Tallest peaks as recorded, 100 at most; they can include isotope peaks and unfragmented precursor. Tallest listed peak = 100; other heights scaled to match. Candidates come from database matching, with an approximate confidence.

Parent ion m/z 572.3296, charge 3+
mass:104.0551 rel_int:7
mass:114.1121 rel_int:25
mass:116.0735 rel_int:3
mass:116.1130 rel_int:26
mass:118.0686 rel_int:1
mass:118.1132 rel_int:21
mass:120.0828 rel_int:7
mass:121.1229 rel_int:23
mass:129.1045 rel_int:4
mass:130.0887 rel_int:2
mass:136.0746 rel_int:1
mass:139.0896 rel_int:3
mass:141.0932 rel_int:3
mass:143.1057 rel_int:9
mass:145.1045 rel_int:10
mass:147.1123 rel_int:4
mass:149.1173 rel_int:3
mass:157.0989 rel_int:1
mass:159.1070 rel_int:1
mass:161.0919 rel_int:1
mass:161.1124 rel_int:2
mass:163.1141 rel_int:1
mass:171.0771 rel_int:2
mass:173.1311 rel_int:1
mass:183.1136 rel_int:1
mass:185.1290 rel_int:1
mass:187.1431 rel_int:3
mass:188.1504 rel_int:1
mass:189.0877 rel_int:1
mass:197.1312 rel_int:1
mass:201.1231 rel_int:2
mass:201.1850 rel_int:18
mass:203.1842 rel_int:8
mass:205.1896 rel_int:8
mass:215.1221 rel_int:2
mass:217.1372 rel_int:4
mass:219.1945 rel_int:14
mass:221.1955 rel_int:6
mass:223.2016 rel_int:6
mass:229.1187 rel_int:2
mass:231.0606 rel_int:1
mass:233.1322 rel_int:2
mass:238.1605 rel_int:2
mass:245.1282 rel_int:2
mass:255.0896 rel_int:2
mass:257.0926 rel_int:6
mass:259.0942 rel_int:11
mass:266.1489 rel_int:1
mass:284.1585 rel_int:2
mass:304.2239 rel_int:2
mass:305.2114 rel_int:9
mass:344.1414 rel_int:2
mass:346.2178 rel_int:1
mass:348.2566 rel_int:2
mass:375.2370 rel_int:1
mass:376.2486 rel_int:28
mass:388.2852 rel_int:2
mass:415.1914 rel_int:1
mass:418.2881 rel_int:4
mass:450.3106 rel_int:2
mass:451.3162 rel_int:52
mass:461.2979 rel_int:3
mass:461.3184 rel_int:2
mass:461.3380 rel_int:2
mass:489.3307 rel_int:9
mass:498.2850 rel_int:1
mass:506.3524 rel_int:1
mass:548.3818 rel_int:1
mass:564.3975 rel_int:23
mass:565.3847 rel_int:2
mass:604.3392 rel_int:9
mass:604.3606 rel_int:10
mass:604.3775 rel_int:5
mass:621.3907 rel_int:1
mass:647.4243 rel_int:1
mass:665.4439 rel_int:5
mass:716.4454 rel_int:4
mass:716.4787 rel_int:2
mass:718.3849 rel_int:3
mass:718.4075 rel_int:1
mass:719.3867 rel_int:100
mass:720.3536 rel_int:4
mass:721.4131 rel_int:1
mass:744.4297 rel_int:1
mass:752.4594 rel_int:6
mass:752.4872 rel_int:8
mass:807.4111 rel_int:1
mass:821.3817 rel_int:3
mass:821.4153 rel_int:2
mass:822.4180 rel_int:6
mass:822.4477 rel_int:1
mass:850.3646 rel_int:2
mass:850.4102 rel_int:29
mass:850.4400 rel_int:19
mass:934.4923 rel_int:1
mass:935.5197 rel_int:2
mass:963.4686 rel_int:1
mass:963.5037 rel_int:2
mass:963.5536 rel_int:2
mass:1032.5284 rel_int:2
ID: [+304.2054]-ALDDMISTLK[+304.2054] - 0.99
PTMs: an iTRAQ 8-plex tag on the N-terminus and an iTRAQ 8-plex tag on K10 | Monoisotopic mass: 1713.9796 Da | Intensity explained: 59% | Backbone bonds with an ion: 9 of 9 | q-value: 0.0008 | Species: Felis catus | Residues the ladder does not order: none
Matched peaks: 104.0551 M immonium, 114.1121 reporter ion, 116.1130 reporter ion, 118.1132 reporter ion, 121.1229 reporter ion, 161.0919 ST-CO internal, 171.0771 ST-H2O internal, 183.1136 IS-H2O internal, 189.0877 ST internal, 201.1231 IS internal, 229.1187 LD internal, 231.0606 DD internal, 305.2114 tag ion, 344.1414 LDD internal, 348.2566 a1, 376.2486 b1, 451.3162 y1, 461.3380 a2, 489.3307 b2, 564.3975 y2, 604.3606 b3, 647.4243 y3-H2O, 665.4439 y3, 719.3867 b4, 752.4872 y4, 850.4400 b5, 935.5197 a6, 963.5037 b6, 1032.5284 b7-H2O

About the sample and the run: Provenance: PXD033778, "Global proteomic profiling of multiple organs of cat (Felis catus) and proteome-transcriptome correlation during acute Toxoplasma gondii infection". The sample was taken from Felis catus. Recorded for this sample: time: 7 days post-infection. The digesting enzyme was trypsin. Recorded on TripleTOF 5600.